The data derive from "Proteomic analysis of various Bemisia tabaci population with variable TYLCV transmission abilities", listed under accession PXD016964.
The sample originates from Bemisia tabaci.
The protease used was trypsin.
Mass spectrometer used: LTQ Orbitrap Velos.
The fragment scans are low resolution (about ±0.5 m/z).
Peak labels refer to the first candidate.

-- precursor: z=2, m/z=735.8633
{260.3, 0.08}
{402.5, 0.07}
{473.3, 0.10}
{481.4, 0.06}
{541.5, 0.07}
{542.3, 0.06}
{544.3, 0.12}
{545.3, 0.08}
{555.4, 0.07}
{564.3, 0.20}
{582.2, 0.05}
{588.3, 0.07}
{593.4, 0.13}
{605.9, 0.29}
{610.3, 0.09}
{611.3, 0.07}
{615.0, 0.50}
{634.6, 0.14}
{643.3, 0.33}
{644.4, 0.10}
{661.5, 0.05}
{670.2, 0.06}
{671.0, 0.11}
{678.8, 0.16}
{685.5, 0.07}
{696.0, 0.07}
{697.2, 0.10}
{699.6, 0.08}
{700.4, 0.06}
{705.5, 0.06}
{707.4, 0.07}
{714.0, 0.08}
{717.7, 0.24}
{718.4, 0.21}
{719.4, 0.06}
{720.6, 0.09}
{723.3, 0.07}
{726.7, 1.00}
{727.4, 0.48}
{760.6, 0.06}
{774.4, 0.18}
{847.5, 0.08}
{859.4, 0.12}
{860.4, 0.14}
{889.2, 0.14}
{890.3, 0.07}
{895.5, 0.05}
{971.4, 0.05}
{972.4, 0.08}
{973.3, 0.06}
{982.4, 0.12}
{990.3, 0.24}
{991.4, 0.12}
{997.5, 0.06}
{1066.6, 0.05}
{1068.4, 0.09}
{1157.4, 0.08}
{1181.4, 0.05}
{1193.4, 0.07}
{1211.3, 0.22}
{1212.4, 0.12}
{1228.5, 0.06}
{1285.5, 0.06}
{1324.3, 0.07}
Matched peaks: 260.3: y2; 564.3: b5-H2O or y9++; 582.2: b5; 588.3: y5; 615.0: y10++; 697.2: b6; 726.7: precursor-H2O++; 774.4: y6; 889.2: y7; 890.3: y7 13C; 972.4: y8-H2O; 982.4: b8; 990.3: y8; 991.4: y8 13C; 1068.4: a9; 1193.4: b10-H2O; 1211.3: b10; 1212.4: b10 13C; 1228.5: y10; 1324.3: b11
Interpretation: LETHTDWVNDIK
Conf.: 99%
Also possible: nothing close
PTMs: none; Calculated monoisotopic mass: 1469.7151 Da; Backbone bonds with an ion: 8 of 11; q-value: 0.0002; Taxon: Bemisia tabaci